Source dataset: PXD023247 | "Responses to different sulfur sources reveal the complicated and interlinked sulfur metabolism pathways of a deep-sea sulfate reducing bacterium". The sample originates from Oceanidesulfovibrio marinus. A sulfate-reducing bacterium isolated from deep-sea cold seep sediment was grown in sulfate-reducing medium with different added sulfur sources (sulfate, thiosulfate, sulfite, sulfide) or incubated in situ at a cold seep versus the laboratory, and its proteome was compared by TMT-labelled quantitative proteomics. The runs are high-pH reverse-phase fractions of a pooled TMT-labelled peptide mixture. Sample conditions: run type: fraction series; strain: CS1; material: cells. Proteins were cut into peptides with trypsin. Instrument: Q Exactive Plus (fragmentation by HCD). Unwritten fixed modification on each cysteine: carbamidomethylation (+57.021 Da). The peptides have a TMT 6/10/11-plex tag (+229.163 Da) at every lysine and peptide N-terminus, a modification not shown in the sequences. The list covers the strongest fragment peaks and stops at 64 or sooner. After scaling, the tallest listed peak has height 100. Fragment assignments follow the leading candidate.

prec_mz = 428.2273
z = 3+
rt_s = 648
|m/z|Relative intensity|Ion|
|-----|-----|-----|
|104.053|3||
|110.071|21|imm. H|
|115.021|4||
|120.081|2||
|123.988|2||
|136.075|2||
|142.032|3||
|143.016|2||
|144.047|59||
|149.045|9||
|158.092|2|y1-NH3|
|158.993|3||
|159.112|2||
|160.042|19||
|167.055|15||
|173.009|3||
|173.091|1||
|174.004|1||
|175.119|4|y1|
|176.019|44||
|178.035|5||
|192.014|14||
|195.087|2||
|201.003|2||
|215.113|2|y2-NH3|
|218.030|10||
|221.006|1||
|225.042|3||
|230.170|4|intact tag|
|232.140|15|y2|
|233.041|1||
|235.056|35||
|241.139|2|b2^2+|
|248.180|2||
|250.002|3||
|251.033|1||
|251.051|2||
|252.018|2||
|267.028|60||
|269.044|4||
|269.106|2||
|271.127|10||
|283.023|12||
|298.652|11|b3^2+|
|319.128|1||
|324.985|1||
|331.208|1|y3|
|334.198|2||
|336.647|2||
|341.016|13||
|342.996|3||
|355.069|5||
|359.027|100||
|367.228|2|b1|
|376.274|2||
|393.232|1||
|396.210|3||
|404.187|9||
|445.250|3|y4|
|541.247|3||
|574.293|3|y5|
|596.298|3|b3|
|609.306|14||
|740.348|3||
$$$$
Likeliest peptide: HNDLENVGR (prob. 90%)
Mods: only the fixed ones | Calculated mass: 1281.6629 Da | Cleavages seen: 8 of 8 | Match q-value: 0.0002 | From protein: Alanine--tRNA ligase (alaS, A0ABX6NMT4) | Order taken from the database: none
Likely interfering peptide: YTDMHGDGR/3 at m/z 427.53, with y4 404.187, y5 541.247, b3 609.306, b4 740.348